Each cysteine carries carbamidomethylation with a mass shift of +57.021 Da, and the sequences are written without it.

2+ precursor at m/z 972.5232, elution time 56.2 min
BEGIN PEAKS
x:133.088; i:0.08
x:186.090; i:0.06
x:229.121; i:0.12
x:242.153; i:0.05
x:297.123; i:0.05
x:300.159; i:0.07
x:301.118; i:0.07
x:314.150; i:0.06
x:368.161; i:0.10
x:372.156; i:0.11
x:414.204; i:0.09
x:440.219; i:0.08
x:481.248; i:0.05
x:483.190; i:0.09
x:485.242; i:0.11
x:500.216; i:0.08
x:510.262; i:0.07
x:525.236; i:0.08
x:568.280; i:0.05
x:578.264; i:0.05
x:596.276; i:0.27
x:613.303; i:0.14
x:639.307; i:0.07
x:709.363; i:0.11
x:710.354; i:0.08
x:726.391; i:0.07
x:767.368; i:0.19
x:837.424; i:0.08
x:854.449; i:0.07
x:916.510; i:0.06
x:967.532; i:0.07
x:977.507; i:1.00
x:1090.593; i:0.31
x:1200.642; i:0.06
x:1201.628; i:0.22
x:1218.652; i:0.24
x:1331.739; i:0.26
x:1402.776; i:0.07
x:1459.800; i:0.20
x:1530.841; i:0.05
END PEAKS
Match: LDANAGAIQLPIGAEDTFK
Certainty: 99%
Molecular formula: C86H138N22O29
Precursor mass error: +16.4 ppm
Share of listed intensity explained: 85%
Backbone bonds with an ion: 12 of 18
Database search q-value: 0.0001
Measured neutral mass: 1943.032 Da
Order not shown by the fragments: L1-D2, P11-I12, G13-A14, D16-K19
Assigned peaks: AN internal = 186.09, b(2) = 229.12, IQ internal = 242.15, b(3) = 300.16, DAN internal = 301.12, ANAG internal = 314.15, DANA internal = 372.16, b(4) = 414.20, b(5) = 485.24, y(4) = 510.26, b(6)-17 = 525.24, b(7)-17 = 596.28, b(7) = 613.30, y(5) = 639.31, b(8)-17 = 709.36, b(8) = 726.39, y(7) = 767.37, b(9)-17 = 837.42, b(9) = 854.45, b(10) = 967.53, y(9) = 977.51, y(10) = 1090.59, y(11)-18 = 1200.64, y(11)-17 = 1201.63, y(11) = 1218.65, y(12) = 1331.74, y(13) = 1402.78, y(14) = 1459.80, y(15) = 1530.84

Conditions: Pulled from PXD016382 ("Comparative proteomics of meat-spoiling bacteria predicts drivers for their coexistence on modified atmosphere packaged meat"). Conditions of this sample: material: bacterial cells; medium: meat simulation medium; time: exponential growth phase. The sample was digested using trypsin. Mass spectrometer: Q Exactive HF-X. Fragmentation method: HCD.